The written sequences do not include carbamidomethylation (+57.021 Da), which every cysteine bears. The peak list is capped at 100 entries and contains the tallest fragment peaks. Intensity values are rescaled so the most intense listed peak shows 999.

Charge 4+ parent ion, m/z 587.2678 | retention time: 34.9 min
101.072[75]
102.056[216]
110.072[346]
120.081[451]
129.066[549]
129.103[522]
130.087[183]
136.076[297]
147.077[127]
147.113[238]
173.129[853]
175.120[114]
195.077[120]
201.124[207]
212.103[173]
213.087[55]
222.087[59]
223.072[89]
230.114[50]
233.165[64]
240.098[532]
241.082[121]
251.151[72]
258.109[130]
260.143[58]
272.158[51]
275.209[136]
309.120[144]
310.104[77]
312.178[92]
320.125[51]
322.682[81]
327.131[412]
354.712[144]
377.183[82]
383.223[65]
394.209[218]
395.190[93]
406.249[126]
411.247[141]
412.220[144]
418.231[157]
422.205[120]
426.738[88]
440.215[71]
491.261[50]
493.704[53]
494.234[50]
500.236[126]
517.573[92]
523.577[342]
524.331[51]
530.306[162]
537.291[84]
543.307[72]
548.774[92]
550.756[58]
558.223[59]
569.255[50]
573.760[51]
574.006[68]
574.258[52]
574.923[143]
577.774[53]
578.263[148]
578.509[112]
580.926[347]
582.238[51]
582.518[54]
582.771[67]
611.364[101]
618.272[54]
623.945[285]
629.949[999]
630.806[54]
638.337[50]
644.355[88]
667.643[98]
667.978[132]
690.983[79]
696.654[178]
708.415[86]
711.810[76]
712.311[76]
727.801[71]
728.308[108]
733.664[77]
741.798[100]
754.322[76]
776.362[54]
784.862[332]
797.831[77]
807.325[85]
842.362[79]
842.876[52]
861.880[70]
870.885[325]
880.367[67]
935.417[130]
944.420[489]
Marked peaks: 147.113 (y(1) +K), 275.209 (y(2) +K), 406.249 (y(3) +M), 543.307 (y(4) +H), 272.158 (y(4)²⁺), 644.355 (y(5) +T), 322.682 (y(5)²⁺), 784.862 (y(12)²⁺), 523.577 (y(12)³⁺), 870.885 (y(14)²⁺ +GD), 580.926 (y(14)³⁺), 944.420 (y(15)²⁺ +F), 629.949 (y(15)³⁺), 667.643 (y(16)³⁺ +I), 696.654 (y(17)³⁺ +S), 258.109 (b(2) +EQ), 129.103 (y(1)-H2O), 130.087 (y(1)-NH3), 861.880 (y(14)-H2O²⁺), 935.417 (y(15)-H2O²⁺), 240.098 (b(2)-H2O), 241.082 (b(2)-NH3), 327.131 (b(3)-H2O), 440.215 (b(4)-H2O), 102.056 (a(1)), 230.114 (a(2)), 582.518 (p-H2O⁴⁺), 173.129 (internal-SI-CO), 201.124 (internal-SI), 260.143 (internal-MK), 320.125 (internal-FGD), 101.072 (imm Q), 110.072 (imm H), 120.081 (imm F), 582.771 (p-H2O⁴⁺ 13C), 667.978 (y(16)³⁺ 13C)
First choice: EQSIFGDHRDEEEETHMKK isolated at M+1
Confidence: good, 90%
Other candidates: none
Mods: none | Chemical formula: C97H149N29O37S | Share of listed intensity explained: 57% | Bonds covered: 10 of 18 | Protein: Drebrin (DBN1, Q16643) | Neutral mass: 2345.042 Da (M+1 peak)

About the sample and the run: Derived from Homo sapiens. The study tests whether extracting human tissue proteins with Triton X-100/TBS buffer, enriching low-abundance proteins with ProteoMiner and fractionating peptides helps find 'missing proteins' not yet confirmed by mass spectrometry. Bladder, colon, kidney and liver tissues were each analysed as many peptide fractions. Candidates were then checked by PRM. Recorded for this sample: material: bladder tissue; method: LC-MS/MS, Q Exactive HF. Peptides were produced with trypsin as the protease. Fragmentation type: HCD.